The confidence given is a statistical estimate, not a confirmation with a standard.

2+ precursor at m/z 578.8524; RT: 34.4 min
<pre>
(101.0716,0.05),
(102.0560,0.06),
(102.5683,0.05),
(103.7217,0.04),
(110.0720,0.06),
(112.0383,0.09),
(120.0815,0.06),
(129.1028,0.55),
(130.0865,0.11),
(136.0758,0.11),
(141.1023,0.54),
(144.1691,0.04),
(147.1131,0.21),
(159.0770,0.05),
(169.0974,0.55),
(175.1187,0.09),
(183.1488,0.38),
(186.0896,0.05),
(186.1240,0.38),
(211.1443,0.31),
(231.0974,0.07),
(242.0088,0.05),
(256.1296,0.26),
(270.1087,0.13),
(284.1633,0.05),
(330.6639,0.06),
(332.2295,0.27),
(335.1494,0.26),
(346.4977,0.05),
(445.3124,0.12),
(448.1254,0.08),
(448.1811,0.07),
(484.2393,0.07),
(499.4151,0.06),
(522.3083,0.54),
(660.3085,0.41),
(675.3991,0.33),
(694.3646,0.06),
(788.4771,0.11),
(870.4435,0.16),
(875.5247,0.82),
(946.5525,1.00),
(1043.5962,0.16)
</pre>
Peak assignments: 147.1131 (y1 +K), 332.2295 (y3 +GK), 445.3124 (y4 +I), 675.3991 (y6 +TE), 788.4771 (y7 +L), 875.5247 (y8 +S), 946.5525 (y9 +A), 1043.5962 (y10 +P), 522.3083 (y10^2), 211.1443 (b2 +LP), 129.1028 (y1-H2O), 130.0865 (y1-NH3), 694.3646 (b7-H2O), 183.1488 (a2), 141.1023 (int PA-CO), 159.0770 (int AS), 169.0974 (int PA), 186.1240 (int GK), 231.0974 (int TE), 256.1296 (int PAS), 102.0560 (Imm-E)
Top hit: LPASLTEIGKK
Certainty: high
Molecular formula: C52H93N13O16; Theoretical neutral mass: 1155.6863 Da; Error: +3.4 ppm; Backbone bonds with an ion: 8 of 10

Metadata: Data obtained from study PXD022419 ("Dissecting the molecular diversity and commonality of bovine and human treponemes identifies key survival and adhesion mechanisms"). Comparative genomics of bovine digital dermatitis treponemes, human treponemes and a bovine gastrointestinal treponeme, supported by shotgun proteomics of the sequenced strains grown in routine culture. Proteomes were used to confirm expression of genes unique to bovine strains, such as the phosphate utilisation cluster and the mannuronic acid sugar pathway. Recorded for this sample: organism: Treponema pedis; material: cell pellet. Digested with trypsin. Spectrometer: Q Exactive.